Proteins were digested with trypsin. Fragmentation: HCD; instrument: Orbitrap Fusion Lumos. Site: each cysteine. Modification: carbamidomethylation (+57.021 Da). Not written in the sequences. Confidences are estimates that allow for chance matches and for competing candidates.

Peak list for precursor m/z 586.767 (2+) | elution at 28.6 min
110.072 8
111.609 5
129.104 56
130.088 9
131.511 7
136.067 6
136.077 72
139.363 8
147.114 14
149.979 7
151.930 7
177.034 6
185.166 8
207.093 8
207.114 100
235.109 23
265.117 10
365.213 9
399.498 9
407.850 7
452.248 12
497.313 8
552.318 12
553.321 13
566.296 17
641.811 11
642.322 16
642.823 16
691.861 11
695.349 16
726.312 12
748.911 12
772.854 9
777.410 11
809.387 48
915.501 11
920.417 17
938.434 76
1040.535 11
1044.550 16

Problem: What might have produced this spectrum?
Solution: AYENENSAFK
Assignment confidence: 99%

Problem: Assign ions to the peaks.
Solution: y1-H2O at 129.104, y1-NH3 at 130.088, imm. Y at 136.077, y1 at 147.114, a2 at 207.114, b2 at 235.109, y3 at 365.213, y4 at 452.248, y5 at 566.296, y6 at 695.349, y7 at 809.387, y8-H2O at 920.417, y8 at 938.434

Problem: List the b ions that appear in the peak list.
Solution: b2.

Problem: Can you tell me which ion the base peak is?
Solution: m/z 207.114, ion a2, the first 2 residues (AY), charge 1+, minus CO.

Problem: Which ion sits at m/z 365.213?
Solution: The peak at m/z 365.213 is the ion y3, which here means the last 3 residues (AFK), charge 1+.